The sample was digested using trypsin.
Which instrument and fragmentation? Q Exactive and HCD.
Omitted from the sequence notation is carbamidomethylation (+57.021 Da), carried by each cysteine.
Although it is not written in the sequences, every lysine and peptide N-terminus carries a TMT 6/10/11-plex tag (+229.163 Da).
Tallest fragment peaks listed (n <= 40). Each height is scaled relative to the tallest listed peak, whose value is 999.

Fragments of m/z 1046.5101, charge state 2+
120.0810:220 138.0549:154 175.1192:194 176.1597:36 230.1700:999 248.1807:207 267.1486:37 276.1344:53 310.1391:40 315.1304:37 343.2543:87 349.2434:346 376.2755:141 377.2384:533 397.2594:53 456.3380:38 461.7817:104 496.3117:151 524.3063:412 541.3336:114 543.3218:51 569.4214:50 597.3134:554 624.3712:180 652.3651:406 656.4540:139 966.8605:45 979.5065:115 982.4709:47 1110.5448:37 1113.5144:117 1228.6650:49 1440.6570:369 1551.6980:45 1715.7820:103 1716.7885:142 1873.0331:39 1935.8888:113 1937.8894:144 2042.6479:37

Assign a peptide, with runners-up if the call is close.
FFQPTEMAAQDFFQR
Confidence: very high, 99%

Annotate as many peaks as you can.
imm F	120.0810
y1	175.1192
intact tag	230.1700
internal FQ	276.1344
internal AQD	315.1304
a1	349.2434
b1	377.2384
a2	496.3117
b2	524.3063
y4	597.3134
a3	624.3712
b3	652.3651
b6	979.5065
y8	982.4709
b7	1110.5448
y9	1113.5144
y12	1440.6570
y13-17	1551.6980
y14	1715.7820
y14 iso1	1716.7885

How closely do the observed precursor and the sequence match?
The m/z should be 1046.5116 in theory, so the error is -1.5 ppm.

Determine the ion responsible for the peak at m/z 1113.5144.
It is y9 at m/z 1113.5144: the last 9 residues (MAAQDFFQR), charge 1+.